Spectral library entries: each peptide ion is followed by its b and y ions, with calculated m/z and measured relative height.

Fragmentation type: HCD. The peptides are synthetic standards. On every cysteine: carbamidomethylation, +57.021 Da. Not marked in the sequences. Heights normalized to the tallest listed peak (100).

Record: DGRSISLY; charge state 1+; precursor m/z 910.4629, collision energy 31
173.056 2 b2
182.081 5 y1
295.165 5 y2
329.157 29 b3
416.189 10 b4
529.273 6 b5
616.305 8 b6
729.389 19 b7
738.414 4 y6
795.436 100 y7

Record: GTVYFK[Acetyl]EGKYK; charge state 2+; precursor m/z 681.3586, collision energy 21
147.113 21 y1
159.076 7 b2
258.145 18 b3
310.176 36 y2
421.208 16 b4
438.271 5 y3
471.258 8 y7^2+
495.293 18 y4
526.774 4 b9^2+
552.790 100 y8^2+
568.277 8 b5
602.324 76 y9^2+
624.335 24 y5
652.848 10 y10^2+
738.382 11 b6
794.441 40 y6
867.425 10 b7
924.446 4 b8
941.509 64 y7
1052.541 17 b9
1104.572 63 y8
1203.641 6 y9
1215.604 25 b10

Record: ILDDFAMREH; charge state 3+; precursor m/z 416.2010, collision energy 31
156.077 100 y1
227.175 10 b2
285.119 4 y2
286.634 2 y4^2+
322.153 8 y5^2+
395.687 38 y6^2+
441.220 18 y3
453.200 22 y7^2+
510.714 40 y8^2+
567.256 14 y9^2+
572.261 55 y4
643.298 86 y5
790.366 30 y6
905.393 19 y7
1020.420 14 y8

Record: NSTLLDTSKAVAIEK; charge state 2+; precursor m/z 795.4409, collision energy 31
147.113 37 y1
202.082 64 b2
276.155 49 y2
303.130 44 b3
389.239 19 y3
416.214 32 b4
460.277 41 y4
473.782 4 y9^2+
529.298 8 b5
531.295 9 y10^2+
559.345 16 y5
587.838 19 y11^2+
601.325 4 b12^2+
630.382 20 y6
644.380 18 y12^2+
694.903 33 y13^2+
738.419 16 y14^2+
745.373 7 b7
758.477 12 y7
845.509 22 y8
946.557 46 y9
1031.537 15 b10
1061.584 100 y10
1130.605 16 b11
1174.668 88 y11
1201.642 18 b12
1287.752 27 y12
1314.726 9 b13
1388.800 13 y13